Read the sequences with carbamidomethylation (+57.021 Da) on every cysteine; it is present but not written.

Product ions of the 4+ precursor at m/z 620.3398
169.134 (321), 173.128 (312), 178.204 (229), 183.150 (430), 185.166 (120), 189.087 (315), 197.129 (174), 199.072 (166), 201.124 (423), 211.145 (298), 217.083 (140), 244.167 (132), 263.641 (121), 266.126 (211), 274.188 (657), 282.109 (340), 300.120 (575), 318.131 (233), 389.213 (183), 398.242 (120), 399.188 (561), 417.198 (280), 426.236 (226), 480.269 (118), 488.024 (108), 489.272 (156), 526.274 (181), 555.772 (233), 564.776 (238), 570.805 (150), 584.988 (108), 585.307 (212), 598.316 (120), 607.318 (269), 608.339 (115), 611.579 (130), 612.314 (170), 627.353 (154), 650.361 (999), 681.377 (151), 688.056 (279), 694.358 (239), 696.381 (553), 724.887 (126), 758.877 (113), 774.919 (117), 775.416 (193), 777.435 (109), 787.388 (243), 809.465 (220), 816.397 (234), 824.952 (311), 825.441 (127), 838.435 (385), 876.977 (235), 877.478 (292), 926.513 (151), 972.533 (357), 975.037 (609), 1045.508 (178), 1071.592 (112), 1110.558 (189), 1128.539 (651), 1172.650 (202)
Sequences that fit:
1) DTTVIPVSKEHVTVYLGLHDVR | 99%
Modified residues: none; Molecular formula: C111H180N30O34; Calculated mass: 2477.3278 Da; Precursor error: +0.9 ppm; Bond coverage: 14 of 21; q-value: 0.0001; Observed mass: 2477.330 Da; Residues the ladder does not order: D1-T2, S8-V12, G17-L18, V21-R22
What each peak is:
169.134 321 internal-PV-28
173.128 312 internal-TV-28
178.204 229 none
183.150 430 internal-IP-28
185.166 120 none
189.087 315 a2
197.129 174 internal-PV
199.072 166 b2-18
201.124 423 internal-TV
211.145 298 internal-IP
217.083 140 b2
244.167 132 none
263.641 121 y4^2+
266.126 211 none
274.188 657 y2
282.109 340 none
300.120 575 b3-18
318.131 233 b3
389.213 183 y3
398.242 120 none
399.188 561 b4-18
417.198 280 b4
426.236 226 none
480.269 118 none
488.024 108 none
489.272 156 none
526.274 181 y4
555.772 233 none
564.776 238 none
570.805 150 none
584.988 108 y15^3+
585.307 212 none
598.316 120 none
607.318 269 none
608.339 115 none
611.579 130 none
612.314 170 none
627.353 154 y11-18^2+
650.361 999 y17^3+
681.377 151 none
688.056 279 y18^3+
694.358 239 none
696.381 553 y6
724.887 126 none
758.877 113 none
774.919 117 none
775.416 193 none
777.435 109 none
787.388 243 none
809.465 220 y7
816.397 234 none
824.952 311 y14-17^2+
825.441 127 none
838.435 385 none
876.977 235 y15^2+
877.478 292 y15^2+ 13C
926.513 151 y16^2+
972.533 357 y8
975.037 609 y17^2+
1045.508 178 none
1071.592 112 y9
1110.558 189 none
1128.539 651 none
1172.650 202 y10

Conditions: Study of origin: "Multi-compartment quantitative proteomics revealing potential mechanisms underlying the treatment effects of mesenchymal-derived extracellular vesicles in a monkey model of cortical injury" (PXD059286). The sample analysed here came from Macaca mulatta. Protein cleavage by trypsin. Which instrument and fragmentation? Orbitrap Fusion Lumos and HCD.